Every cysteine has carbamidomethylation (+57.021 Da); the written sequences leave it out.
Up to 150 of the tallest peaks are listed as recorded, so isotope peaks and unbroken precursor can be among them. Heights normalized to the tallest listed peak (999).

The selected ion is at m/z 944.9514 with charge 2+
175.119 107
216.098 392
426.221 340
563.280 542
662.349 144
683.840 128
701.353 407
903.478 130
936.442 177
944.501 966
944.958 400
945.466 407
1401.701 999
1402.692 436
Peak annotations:
175.119 y1 +R
426.221 y3 +HN
563.280 y4 +H
662.349 y5 +V
1401.701 y12
701.353 y12^2
216.098 b2 +NT
936.442 precursor-NH3^2
944.958 precursor^2
945.466 precursor^2 13C
1402.692 y12 13C
Assignment: NTSGQPQSGELQVHHNR
Posterior probability: 90%
Calculated mass: 1887.8936 Da | Matched intensity: 78% | Cleavages seen: 6 of 16 | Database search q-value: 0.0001 | From protein: Membrane protein insertase YidC (yidC, Q1CVG1) | Location: 215-231 | Measured neutral mass: 1887.888 Da

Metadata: The sample analysed here came from Myxococcus xanthus DK 1622. The sample: strain: DK1622 derivative. Digestion of the proteins employed trypsin. MS used: Q Exactive.